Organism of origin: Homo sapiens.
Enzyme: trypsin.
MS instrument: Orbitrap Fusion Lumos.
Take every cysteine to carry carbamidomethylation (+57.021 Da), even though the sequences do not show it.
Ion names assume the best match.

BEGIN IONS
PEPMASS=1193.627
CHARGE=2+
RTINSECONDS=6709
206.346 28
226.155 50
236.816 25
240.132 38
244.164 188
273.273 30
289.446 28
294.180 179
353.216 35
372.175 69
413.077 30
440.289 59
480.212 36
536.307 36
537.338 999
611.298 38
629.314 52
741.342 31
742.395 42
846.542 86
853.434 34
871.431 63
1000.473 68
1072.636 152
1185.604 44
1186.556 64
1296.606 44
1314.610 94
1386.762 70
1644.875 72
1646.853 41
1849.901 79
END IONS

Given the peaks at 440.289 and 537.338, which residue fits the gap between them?
A residue mass of 97.053, that of proline (P), matches the observed gap of 97.049.

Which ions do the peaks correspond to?
| m/z | ion |
|---|---|
| 244.164 | y2+ |
| 440.289 | y4+ |
| 537.338 | y5+ |
| 846.542 | y8+ |
| 1072.636 | y10+ |
| 1386.762 | y12+ |
| 1644.875 | y14+ |
| 629.314 | b5+ |
| 742.395 | b6+ |
| 871.431 | b7+ |
| 1000.473 | b8+ |
| 1186.556 | b9+ |
| 1314.610 | b10+ |
| 1849.901 | b15+ |
| 226.155 | y2-H2O+ |
| 240.132 | b2-H2O+ |
| 611.298 | b5-H2O+ |
| 853.434 | b7-H2O+ |
| 1296.606 | b10-H2O+ |
| 294.180 | int(VPP) |
| 372.175 | int(EEL) |
| 536.307 | int(PEPLV) |

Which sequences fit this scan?
EKEELIEEWQPEPLVPPVPK [99%]

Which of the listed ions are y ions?
y2, y4, y5, y8, y10, y12 and y14.

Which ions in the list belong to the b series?
b5, b6, b7, b8, b9, b10 and b15.

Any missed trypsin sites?
1 altogether: after K2.

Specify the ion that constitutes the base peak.
m/z 537.338 is due to y5+, that is, the last 5 residues (PPVPK), charge 1+.